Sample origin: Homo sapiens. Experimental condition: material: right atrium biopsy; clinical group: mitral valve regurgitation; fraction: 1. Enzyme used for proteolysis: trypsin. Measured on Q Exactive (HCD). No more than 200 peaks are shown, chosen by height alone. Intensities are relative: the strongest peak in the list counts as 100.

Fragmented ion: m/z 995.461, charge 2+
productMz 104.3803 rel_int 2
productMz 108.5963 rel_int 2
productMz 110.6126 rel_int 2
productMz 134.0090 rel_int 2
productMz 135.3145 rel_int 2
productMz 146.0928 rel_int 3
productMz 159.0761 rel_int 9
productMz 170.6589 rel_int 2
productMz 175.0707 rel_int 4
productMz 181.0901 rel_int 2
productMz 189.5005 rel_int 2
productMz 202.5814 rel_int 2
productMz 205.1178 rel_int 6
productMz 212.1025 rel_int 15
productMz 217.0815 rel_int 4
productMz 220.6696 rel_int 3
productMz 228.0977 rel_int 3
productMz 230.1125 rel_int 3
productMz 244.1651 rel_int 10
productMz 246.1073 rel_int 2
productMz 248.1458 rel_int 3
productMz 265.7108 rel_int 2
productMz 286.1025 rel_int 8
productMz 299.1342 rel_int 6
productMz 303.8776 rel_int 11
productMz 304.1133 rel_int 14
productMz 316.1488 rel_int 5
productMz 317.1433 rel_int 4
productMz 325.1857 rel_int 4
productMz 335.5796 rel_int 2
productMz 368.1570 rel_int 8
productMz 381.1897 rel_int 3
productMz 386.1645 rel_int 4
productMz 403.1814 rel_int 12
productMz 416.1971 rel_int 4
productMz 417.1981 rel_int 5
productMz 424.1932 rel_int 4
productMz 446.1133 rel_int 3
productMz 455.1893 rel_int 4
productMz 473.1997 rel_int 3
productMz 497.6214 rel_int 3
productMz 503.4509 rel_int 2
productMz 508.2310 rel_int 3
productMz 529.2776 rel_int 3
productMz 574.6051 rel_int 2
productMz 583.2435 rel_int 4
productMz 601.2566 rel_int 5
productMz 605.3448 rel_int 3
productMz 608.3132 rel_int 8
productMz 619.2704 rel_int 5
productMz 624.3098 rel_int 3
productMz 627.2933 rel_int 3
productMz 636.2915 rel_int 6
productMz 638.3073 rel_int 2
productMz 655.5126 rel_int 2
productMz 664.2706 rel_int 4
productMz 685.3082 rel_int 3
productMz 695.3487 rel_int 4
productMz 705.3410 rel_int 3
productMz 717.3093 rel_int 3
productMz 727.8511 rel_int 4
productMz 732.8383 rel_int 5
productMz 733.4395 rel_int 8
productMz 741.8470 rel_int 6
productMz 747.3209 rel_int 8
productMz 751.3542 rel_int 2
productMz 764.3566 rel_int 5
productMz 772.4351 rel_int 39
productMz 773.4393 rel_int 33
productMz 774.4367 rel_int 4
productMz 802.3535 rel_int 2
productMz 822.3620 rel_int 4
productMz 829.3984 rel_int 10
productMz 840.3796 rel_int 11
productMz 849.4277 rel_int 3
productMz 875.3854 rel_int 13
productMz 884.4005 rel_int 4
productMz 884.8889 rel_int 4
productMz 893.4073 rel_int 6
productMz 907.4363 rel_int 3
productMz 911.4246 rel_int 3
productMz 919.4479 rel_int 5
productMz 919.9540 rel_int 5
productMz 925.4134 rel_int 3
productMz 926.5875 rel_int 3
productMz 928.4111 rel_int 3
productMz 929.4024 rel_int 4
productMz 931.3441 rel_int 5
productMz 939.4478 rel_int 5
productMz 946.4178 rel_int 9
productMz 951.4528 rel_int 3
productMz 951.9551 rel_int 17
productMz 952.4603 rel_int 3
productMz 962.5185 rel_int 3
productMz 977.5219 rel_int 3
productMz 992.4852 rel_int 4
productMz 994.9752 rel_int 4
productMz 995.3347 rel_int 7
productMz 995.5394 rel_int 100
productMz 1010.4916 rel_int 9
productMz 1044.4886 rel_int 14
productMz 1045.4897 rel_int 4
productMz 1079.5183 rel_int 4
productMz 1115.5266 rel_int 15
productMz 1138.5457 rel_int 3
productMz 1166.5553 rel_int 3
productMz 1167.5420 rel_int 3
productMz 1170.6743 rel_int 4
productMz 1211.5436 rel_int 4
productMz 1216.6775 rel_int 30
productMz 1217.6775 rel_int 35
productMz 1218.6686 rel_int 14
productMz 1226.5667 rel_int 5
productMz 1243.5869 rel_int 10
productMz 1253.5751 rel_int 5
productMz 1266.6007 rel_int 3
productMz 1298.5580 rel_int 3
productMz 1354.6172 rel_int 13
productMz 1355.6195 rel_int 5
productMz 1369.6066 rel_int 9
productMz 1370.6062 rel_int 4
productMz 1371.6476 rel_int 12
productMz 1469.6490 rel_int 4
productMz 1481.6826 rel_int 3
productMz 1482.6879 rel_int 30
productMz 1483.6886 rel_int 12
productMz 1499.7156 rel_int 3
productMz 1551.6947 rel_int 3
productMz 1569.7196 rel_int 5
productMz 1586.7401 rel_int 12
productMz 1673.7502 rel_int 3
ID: ASASSSQQQASQHALSSEVS
Conf.: firm, 99%
PTMs: none | Theoretical neutral mass: 1988.9035 Da | Matched intensity: 40% | Backbone bonds with an ion: 15 of 19 | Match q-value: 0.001 | Source protein: Myomesin-1 (MYOM1, P52179) | Taxon: Homo sapiens | Neutral mass: 1988.907 Da
Peaks accounted for: b2 (159.0761), int(SS) (175.0707), y2 (205.1178), b3-H2O (212.1025), int(SE) (217.0815), int(SAS-H2O) (228.0977), b3 (230.1125), int(SAS) (246.1073), int(SSE-H2O) (286.1025), b4-H2O (299.1342), int(SSE) (304.1133), y3-H2O (316.1488), b4 (317.1433), b5-H2O (386.1645), y4-H2O (403.1814), int(LSSE) (417.1981), int(ASQH) (424.1932), b6-H2O (473.1997), y5 (508.2310), b7-H2O (601.2566), b7 (619.2704), b14(2+) (685.3082), b15-H2O(2+) (732.8383), b15(2+) (741.8470), b8 (747.3209), y8 (829.3984), b9 (875.3854), b18-H2O(2+) (884.4005), b18-NH3(2+) (884.8889), b18(2+) (893.4073), b10-H2O (928.4111), b10-NH3 (929.4024), y9-H2O (939.4478), b10 (946.4178), y10 (1044.4886), y10+i (1045.4897), y11 (1115.5266), y12-NH3 (1226.5667), y12 (1243.5869), b13 (1298.5580), y13-NH3 (1354.6172), y13-NH3+i (1355.6195), b14 (1369.6066), b14+i (1370.6062), y13 (1371.6476), y14-H2O (1481.6826), b15 (1482.6879), b15+i (1483.6886), y14 (1499.7156), b16-H2O (1551.6947), b16 (1569.7196), y15 (1586.7401), y16 (1673.7502)